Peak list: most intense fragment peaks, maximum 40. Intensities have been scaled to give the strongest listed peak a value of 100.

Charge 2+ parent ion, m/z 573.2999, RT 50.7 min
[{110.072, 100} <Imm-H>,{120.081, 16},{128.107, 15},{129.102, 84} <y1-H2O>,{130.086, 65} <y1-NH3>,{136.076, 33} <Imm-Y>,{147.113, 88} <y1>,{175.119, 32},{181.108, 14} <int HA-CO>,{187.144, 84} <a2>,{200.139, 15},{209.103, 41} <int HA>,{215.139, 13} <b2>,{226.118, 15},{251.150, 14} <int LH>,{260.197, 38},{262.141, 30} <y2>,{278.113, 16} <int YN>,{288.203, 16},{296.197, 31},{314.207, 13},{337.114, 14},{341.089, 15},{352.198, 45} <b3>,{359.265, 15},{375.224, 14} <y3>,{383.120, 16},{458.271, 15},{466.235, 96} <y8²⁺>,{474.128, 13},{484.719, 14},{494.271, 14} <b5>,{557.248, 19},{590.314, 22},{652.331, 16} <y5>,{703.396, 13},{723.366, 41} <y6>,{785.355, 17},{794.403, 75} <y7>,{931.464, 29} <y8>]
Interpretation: TLHAAYNLDK
Assignment confidence: confident
Mass error: -2.1 ppm
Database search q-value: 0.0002
Precursor neutral mass: 1144.585 Da
Order not shown by the fragments: T1-L2, Y6-N7

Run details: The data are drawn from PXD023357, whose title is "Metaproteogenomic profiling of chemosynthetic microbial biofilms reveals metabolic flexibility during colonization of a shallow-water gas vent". Sample details: organism: microbial mat metagenome (Epsilon- and Gammaproteobacteria); material: filamentous microbial biofilm; setting: shallow-water marine gas vent, about 3 m depth; extract: total protein, Laemmli buffer and urea, in-gel trypsin digest; method: label-free nanoLC-MS/MS, C18, Q Exactive HF, data-dependent acquisition. Proteins were digested with trypsin.